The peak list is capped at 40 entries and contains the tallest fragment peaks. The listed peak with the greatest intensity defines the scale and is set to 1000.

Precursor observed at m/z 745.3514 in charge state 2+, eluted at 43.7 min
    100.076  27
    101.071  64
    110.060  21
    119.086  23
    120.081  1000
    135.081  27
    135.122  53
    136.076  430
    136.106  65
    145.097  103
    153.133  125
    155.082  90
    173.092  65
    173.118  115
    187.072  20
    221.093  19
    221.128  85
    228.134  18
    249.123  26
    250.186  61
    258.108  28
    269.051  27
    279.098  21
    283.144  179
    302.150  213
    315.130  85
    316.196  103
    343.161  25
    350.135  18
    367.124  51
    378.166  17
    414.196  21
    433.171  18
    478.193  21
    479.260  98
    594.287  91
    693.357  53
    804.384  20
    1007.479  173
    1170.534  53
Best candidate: ATFYGEQVDYYK(+6.02)
Reliability: almost certain, 99%
Error: +0.9 ppm | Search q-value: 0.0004 | Protein's organism: Mus musculus | Measured neutral mass: 1488.688 Da | Residues whose order the peaks leave open: A1-T2, G5-Q7
Peak assignments: 101.071: imm. Q | 120.081: imm. F | 135.122: y1-H2O | 136.076: imm. Y | 136.106: y1-NH3 | 145.097: a2 | 153.133: y1 | 155.082: b2-H2O | 173.092: b2 | 187.072: int(GE) | 221.093: int(YG) | 221.128: int(TF-CO) | 228.134: int(QV) | 249.123: int(TF) | 258.108: int(EQ) | 279.098: int(DY) | 302.150: b3-H2O | 315.130: int(GEQ) | 316.196: y2 | 343.161: int(QVD) | 350.135: int(YGE) | 378.166: int(VDY) | 414.196: int(GEQV) | 478.193: int(YGEQ) | 479.260: y3 | 594.287: y4 | 693.357: y5 | 804.384: y6-NH3 | 1007.479: y8 | 1170.534: y9

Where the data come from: The sample derives from Mus musculus. Sample details: treatment: germ-free. Cleaved with trypsin. The technique used to fragment the peptides was HCD.